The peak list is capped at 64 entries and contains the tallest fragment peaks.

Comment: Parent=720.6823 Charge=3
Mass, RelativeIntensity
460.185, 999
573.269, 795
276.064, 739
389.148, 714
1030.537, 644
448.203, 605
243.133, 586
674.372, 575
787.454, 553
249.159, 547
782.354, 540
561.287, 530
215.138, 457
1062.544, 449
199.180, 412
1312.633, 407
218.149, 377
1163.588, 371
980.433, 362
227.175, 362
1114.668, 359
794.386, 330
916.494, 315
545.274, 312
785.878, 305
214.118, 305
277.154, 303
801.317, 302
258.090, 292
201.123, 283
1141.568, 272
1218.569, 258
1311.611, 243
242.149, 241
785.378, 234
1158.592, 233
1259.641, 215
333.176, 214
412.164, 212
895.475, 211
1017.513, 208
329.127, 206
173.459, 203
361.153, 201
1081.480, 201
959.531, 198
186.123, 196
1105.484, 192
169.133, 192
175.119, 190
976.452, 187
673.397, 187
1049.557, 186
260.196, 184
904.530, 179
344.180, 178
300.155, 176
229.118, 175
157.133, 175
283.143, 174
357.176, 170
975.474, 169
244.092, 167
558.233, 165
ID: not identified

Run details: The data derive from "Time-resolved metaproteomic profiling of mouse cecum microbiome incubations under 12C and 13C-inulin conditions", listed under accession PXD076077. Mouse cecal microbial communities were incubated anaerobically in diluted medium with inulin, either unlabeled or uniformly 13C-labeled, to trace substrate assimilation into proteins by proteomic stable isotope probing. Samples were taken over a 24-hour time course (0–24 h) with biological replicates and analysed by label-free metaproteomics. Digestion of the proteins employed trypsin. Tandem mass spectra were obtained on Orbitrap Fusion by means of HCD fragmentation.